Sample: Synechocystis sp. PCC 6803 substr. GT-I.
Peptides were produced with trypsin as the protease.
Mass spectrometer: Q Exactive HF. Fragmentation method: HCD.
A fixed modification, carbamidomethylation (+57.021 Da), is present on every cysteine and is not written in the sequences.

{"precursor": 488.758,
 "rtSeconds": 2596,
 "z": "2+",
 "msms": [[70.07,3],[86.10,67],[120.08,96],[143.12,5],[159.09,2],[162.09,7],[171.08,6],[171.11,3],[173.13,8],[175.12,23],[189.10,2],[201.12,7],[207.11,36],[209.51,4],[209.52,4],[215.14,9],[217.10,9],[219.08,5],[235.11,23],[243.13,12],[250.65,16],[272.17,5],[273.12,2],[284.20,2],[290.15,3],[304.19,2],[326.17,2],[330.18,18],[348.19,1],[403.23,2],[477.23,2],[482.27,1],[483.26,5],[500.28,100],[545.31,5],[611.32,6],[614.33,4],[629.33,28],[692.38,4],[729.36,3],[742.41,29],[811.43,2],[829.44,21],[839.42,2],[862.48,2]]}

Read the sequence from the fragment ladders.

Since the precursor at m/z 488.758 has charge 2+, its neutral mass is 975.501 Da.

Take water plus a proton (19.018) as the start and read the y series from the C-terminus:
y1 175.12: +156.10 = R
y2 290.15: +115.03 = D
y3 403.23: +113.08 = L/I
y4 500.28: +97.05 = P
y5 629.33: +129.05 = E
y6 742.41: +113.08 = L/I
y7 829.44: +87.03 = S
From: last y ion; to: whole peptide (MH+); difference: 147.07 = F

Reading the b ions from the N-terminus, with a proton (1.007) as the start:
b2 235.11: +234.10 = possibly A + Y, or F + S, or H + P (order not shown)
b3 348.19: +113.08 = L/I
b4 477.23: +129.04 = E

Record: peptide FSLEPLDR, matched; mass 975.503 Da, calculated. The mass differences alone cannot distinguish L from I.

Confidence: 0.99
Peak labels: [(70.07, "Imm-P"), (86.10, "Imm-L/I"), (120.08, "Imm-F"), (173.13, "internal SL-CO"), (175.12, "y1"), (201.12, "internal SL"), (207.11, "a2"), (215.14, "internal LE-CO"), (217.10, "b2-H2O"), (235.11, "b2"), (243.13, "internal LE"), (250.65, "y4 2+"), (273.12, "y2-NH3"), (290.15, "y2"), (326.17, "internal PLD"), (330.18, "b3-H2O"), (348.19, "b3"), (403.23, "y3"), (477.23, "b4"), (482.27, "y4-H2O"), (483.26, "y4-NH3"), (500.28, "y4"), (611.32, "y5-H2O"), (629.33, "y5"), (742.41, "y6"), (811.43, "y7-H2O"), (829.44, "y7")]